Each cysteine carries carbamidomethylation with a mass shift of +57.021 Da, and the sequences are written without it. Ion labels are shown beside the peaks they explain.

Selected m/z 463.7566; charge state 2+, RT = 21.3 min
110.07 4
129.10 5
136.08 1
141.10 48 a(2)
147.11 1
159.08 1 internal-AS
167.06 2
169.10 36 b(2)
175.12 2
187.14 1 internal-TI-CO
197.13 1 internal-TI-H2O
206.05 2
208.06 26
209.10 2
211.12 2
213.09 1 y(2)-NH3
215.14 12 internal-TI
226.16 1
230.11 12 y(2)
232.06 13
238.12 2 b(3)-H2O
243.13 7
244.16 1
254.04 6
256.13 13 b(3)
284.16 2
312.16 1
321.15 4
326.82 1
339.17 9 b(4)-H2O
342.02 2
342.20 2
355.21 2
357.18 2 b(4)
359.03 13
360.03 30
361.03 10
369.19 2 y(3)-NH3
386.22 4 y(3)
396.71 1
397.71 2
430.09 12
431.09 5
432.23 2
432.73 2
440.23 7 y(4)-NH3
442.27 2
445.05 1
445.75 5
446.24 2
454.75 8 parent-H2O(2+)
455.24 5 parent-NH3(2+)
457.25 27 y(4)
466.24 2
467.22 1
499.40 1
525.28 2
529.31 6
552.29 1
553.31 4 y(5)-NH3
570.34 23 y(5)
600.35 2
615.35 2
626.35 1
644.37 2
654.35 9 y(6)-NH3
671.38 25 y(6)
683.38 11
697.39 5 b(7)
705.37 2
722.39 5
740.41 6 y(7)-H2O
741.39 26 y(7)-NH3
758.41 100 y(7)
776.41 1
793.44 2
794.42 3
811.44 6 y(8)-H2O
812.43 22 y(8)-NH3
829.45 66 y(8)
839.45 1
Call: PASTIARPN
Estimated probability: 99%
Calculated mass: 925.4981 Da | Mass error: +0.6 ppm | Share of listed intensity explained: 68% | Bond coverage: 7 of 8 | Protein: Lysine-rich nucleolar protein 1 (KNOP1, Q1ED39) | Location: 393-401 | Neutral mass: 925.499 Da | Order not fixed by the main ion series: P8-N9

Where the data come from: Taxon: Homo sapiens. Fragmentation technique: HCD.